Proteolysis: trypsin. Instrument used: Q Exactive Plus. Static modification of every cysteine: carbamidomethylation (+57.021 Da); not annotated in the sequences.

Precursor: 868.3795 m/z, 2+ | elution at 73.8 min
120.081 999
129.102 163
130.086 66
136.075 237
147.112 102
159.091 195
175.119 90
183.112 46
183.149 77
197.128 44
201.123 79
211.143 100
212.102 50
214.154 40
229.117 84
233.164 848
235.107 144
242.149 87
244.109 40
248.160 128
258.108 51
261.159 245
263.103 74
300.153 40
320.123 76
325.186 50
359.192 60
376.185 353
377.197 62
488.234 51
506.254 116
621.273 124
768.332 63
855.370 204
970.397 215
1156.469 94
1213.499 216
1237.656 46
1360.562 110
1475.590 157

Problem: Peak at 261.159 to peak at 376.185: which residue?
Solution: The match is aspartate (D): gap 115.026, residue mass 115.027.

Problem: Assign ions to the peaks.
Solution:
120.081  Imm-F
129.102  y1-H2O
130.086  y1-NH3
147.112  y1
159.091  Imm-W
201.123  internal ID-CO
229.117  internal ID
233.164  a2
235.107  internal SF
244.109  internal GW
248.160  y2
261.159  b2
263.103  internal DF
320.123  internal DFG
359.192  y3-H2O
376.185  b3
377.197  y3
488.234  y4-H2O
621.273  y5
768.332  y6
855.370  y7
970.397  y8
1156.469  y9
1213.499  y10
1360.562  y11
1475.590  y12

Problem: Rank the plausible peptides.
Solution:
- FIDFGWDSFDEETK (prob. 99%)

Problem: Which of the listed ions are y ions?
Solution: y1, y2, y3, y5, y6, y7, y8, y9, y10, y11 and y12.

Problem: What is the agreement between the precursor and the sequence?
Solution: Calculated m/z: 868.3779; error: +1.8 ppm.

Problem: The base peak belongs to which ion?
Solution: m/z 120.081 = Imm-F; the immonium ion of phenylalanine.